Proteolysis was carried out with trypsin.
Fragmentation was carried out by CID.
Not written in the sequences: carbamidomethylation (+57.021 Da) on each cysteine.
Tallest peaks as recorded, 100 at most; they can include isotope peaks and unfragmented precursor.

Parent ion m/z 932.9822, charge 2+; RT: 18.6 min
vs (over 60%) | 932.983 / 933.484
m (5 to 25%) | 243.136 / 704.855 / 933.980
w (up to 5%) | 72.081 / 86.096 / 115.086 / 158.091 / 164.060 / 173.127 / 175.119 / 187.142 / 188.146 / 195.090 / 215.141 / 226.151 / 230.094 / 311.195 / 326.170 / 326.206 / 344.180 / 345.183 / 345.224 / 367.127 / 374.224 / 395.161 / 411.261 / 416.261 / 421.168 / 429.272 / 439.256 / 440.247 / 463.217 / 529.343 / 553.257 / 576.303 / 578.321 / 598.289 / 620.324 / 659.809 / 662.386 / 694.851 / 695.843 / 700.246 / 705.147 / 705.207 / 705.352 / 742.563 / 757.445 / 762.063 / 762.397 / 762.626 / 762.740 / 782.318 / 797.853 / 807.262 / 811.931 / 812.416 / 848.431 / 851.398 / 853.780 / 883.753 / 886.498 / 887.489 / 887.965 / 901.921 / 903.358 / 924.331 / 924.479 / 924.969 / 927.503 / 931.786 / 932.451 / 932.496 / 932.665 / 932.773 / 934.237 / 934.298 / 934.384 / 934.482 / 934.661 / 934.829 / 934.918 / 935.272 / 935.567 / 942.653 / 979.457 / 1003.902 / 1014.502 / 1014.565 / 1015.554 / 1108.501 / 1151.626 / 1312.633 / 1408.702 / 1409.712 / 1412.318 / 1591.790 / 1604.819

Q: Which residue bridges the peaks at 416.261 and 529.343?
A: The spacing comes out at 113.082. That corresponds to leucine or isoleucine (L/I), residue mass 113.084.

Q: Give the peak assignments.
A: 175.119 (y(1)) | 345.224 (y(3)) | 416.261 (y(4)) | 529.343 (y(5)) | 757.445 (y(7)) | 886.498 (y(8)) | 1014.565 (y(9)) | 1151.626 (y(10)) | 576.303 (y(10)^2) | 1408.702 (y(12)) | 704.855 (y(12)^2) | 811.931 (y(14)^2) | 243.136 (b(2)) | 344.180 (b(3)) | 851.398 (b(7)) | 979.457 (b(8)) | 1108.501 (b(9)) | 1591.790 (b(14)) | 158.091 (y(1)-NH3) | 695.843 (y(12)-H2O^2) | 1604.819 (y(14)-H2O) | 326.170 (b(3)-H2O) | 439.256 (b(4)-H2O) | 659.809 (b(11)-H2O^2) | 215.141 (a(2)) | 924.479 (parent-NH3^2) | 932.983 (parent^2) | 72.081 (imm V) | 86.096 (imm L/I) | 345.183 (b(3) iso1) | 705.352 (y(12)^2 iso1) | 933.484 (parent^2 iso1) | 933.980 (parent^2 iso2) | 1409.712 (y(12) iso1)

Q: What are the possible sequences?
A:
1. IETLPCHQEVELAAVR (99%)

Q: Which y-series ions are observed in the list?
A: y1, y3, y4, y5, y7, y8, y9, y10, y12 and y14.

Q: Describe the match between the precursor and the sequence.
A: The deviation from the calculated m/z of 932.9829 is -0.8 ppm.

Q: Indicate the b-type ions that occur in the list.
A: b2, b3, b7, b8, b9 and b14.

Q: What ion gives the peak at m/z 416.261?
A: The m/z 416.261 peak is y(4), meaning the last 4 residues (AAVR), charge 1+.